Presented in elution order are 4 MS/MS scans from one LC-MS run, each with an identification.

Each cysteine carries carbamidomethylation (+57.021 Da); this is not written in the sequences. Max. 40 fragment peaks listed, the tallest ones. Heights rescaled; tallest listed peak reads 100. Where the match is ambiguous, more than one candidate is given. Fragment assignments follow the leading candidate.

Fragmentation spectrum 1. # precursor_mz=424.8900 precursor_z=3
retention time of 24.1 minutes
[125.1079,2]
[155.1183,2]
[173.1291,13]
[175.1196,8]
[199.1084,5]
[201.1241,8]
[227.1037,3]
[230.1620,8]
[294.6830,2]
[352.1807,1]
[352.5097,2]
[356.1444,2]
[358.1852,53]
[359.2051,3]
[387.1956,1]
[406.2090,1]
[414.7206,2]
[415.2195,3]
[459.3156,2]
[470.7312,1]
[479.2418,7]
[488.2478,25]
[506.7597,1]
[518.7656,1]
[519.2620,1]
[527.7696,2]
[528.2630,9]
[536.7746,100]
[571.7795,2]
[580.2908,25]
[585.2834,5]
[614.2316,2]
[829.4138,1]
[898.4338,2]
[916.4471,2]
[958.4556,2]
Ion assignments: 175.1196 y1+, 459.3156 y3+, 230.1620 y3++, 294.6830 y4++, 359.2051 y5++, 488.2478 y7++, 536.7746 y8++, 358.1852 y8+++, 580.2908 y9++, 387.1956 y9+++, 201.1241 b2+, 829.4138 y6-NH3+, 414.7206 y6-H2O++, 958.4556 y7-NH3+, 479.2418 y7-H2O++, 527.7696 y8-H2O++, 528.2630 y8-NH3++, 571.7795 y9-NH3++, 173.1291 a2+, 199.1084 internal PE-CO, 227.1037 internal PE, 356.1444 internal PEE, 614.2316 internal PEEEE
Best candidate: LSPEEEEKRR
Est. probability: 99%
Calculated mass: 1271.6470 Da; Observed mass: 1271.648 Da

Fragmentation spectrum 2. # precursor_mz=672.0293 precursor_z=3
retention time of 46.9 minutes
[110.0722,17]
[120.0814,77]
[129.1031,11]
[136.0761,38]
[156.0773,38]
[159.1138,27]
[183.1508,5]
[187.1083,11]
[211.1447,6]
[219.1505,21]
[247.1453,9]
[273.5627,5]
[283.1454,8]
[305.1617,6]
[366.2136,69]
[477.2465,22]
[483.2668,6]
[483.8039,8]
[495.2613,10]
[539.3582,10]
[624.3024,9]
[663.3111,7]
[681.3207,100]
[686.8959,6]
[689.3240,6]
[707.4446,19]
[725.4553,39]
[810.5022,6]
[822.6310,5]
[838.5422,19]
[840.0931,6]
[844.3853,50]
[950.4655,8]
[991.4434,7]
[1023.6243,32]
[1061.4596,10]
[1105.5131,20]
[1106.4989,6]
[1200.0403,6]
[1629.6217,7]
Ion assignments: 156.0773 y1+, 366.2136 y3+, 495.2613 y4+, 624.3024 y5+, 681.3207 y6+, 844.3853 y7+, 991.4434 y8+, 1105.5131 y10+, 187.1083 b2+, 725.4553 b7+, 838.5422 b8+, 483.8039 b10++, 1023.6243 b11+, 477.2465 y4-H2O+, 663.3111 y6-H2O+, 707.4446 b7-H2O+, 686.8959 b14-H2O++, 159.1138 a2+, 183.1508 internal PI-CO, 211.1447 internal PI, 110.0722 imm H, 120.0814 imm F, 136.0761 imm Y
Best candidate: SVIKPISIAGGFYGEEPLH
Est. probability: 99%
Calculated mass: 2013.0571 Da; Observed mass: 2013.066 Da

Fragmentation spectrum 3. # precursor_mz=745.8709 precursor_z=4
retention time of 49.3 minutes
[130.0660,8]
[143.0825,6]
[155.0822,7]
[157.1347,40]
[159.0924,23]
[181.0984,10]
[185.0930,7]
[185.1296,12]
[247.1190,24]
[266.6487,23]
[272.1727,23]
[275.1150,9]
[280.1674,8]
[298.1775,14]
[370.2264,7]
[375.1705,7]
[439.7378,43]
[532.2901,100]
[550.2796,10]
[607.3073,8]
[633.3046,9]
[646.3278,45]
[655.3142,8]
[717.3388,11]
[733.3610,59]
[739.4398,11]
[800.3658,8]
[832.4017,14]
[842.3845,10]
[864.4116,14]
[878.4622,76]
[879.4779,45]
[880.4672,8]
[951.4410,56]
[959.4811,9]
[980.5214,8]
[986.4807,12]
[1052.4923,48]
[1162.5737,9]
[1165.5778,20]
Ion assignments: 272.1727 y2+, 532.2901 y4+, 266.6487 y4++, 646.3278 y5+, 733.3610 y6+, 864.4116 y7+, 951.4410 y8+, 1052.4923 y9+, 1165.5778 y10+, 185.1296 b2+, 717.3388 b7+, 157.1347 a2+, 280.1674 internal PTV-H2O, 298.1775 internal PTV, 375.1705 internal M(ox)VQ, 159.0924 imm W
Best candidate: AITTSQDLQWM(ox)VQPTVITSMSNPYPR
Est. probability: 90%
Calculated mass: 2979.4470 Da; Observed mass: 2979.454 Da

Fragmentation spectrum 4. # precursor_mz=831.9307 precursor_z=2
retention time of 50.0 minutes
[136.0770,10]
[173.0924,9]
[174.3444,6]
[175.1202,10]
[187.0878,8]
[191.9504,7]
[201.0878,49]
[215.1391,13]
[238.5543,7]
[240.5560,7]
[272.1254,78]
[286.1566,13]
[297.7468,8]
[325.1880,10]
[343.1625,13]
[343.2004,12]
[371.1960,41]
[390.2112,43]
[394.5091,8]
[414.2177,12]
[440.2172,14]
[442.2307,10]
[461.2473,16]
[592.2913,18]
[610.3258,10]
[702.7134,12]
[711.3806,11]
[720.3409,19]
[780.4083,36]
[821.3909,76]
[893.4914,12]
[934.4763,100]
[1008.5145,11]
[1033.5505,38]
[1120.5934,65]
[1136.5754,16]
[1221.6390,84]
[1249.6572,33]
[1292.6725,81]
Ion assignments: 175.1202 y1+, 390.2112 y3+, 461.2473 y4+, 592.2913 y5+, 720.3409 y6+, 821.3909 y7+, 934.4763 y8+, 1033.5505 y9+, 1120.5934 y10+, 1221.6390 y11+, 1292.6725 y12+, 201.0878 b2+, 272.1254 b3+, 371.1960 b4+, 442.2307 b5+, 286.1566 y2-NH3+, 711.3806 b8-H2O+, 173.0924 a2+, 343.2004 a4+, 215.1391 internal LT
Best candidate: AEAVATSVLTQMASQR
Est. probability: 99%
Calculated mass: 1661.8407 Da; Observed mass: 1661.847 Da

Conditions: Sample organism: Homo sapiens. Method used for fragmentation: HCD.